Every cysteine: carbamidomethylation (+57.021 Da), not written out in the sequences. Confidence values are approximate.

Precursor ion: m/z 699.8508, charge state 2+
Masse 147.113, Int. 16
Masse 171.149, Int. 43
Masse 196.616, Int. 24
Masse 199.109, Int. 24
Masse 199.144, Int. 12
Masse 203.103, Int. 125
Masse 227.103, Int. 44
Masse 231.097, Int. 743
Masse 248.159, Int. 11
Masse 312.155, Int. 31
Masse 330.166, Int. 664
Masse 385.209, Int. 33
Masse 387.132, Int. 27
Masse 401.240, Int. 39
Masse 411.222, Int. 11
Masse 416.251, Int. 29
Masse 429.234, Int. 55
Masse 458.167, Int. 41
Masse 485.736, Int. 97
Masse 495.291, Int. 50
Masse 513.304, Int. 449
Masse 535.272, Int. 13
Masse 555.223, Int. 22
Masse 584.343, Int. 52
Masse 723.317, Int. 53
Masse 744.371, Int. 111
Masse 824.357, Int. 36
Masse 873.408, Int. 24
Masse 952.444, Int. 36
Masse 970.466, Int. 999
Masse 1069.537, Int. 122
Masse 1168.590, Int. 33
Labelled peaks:
147.113  y1
171.149  int VV-CO
199.109  int PE-CO
199.144  int VV
203.103  a2
227.103  int PE
231.097  b2
248.159  y2
312.155  b3-H2O
330.166  b3
387.132  int PEC
401.240  a4
411.222  b4-H2O
416.251  y4
429.234  b4
458.167  int PECA
485.736  y9²⁺
495.291  y5-H2O
513.304  y5
535.272  y10²⁺
555.223  int PECAP
584.343  y6
744.371  y7
873.408  y8
952.444  y9-H2O
970.466  y9
1069.537  y10
1168.590  y11
Suggested sequence: TEVVPECAPPATK (prob. 0.99)
PTMs: only the fixed ones
Molecular formula: C60H99N15O21S
Calculated monoisotopic mass: 1397.6861 Da
Cleavages seen: 10 of 12
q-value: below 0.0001
From protein: Uncharacterized protein (SMACR_05578, A0A8S8ZBE7)
Organism: Sordaria macrospora
Observed mass: 1397.687 Da
Residues the ladder does not order: T1-E2, P10-A11

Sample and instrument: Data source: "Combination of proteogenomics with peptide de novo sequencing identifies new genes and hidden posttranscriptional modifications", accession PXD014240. The sample was obtained from Sordaria macrospora. The digest was prepared with trypsin.